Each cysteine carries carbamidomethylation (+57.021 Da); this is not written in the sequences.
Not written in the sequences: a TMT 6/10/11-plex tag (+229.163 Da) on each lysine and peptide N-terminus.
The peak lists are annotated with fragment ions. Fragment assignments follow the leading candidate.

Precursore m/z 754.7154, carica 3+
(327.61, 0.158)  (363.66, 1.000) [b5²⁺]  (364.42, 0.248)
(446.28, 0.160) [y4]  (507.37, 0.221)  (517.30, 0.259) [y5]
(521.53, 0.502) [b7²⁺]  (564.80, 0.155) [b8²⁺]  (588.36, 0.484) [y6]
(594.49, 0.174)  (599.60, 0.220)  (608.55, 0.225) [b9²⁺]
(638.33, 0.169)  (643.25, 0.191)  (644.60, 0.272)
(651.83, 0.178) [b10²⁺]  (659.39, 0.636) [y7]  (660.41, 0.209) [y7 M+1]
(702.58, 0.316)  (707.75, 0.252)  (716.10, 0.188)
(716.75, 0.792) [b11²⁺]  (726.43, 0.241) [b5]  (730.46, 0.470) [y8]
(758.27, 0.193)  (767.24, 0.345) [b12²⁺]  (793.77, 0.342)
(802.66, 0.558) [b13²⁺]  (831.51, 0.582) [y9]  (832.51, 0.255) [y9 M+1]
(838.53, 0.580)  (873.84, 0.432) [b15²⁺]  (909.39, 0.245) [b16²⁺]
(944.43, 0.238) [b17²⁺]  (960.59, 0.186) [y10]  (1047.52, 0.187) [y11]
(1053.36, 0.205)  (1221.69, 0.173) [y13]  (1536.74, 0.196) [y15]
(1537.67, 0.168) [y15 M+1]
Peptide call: RPGADWESSSETAAAAAISR
Certainty: 0.99
Chemical formula: C92[13C]4H153N28[15N]O34; Monoisotopic mass: 2261.1239 Da; Precursor error: +0.2 ppm; Share of listed intensity explained: 70%

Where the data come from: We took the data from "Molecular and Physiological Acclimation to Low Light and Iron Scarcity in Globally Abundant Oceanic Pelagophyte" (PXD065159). Biological source: Pelagomonas calceolata. Sample conditions: strain: CCMP1756; material: cells; medium: Aquil synthetic seawater; mixed conditions: iron replete, deplete and resupply at high and low light, day and night, plus pooled reference; fraction: 4. Proteolysis: trypsin. Fragment spectra were generated by CID and measured on LTQ Orbitrap Velos. The fragment scans are low resolution (about ±0.5 m/z).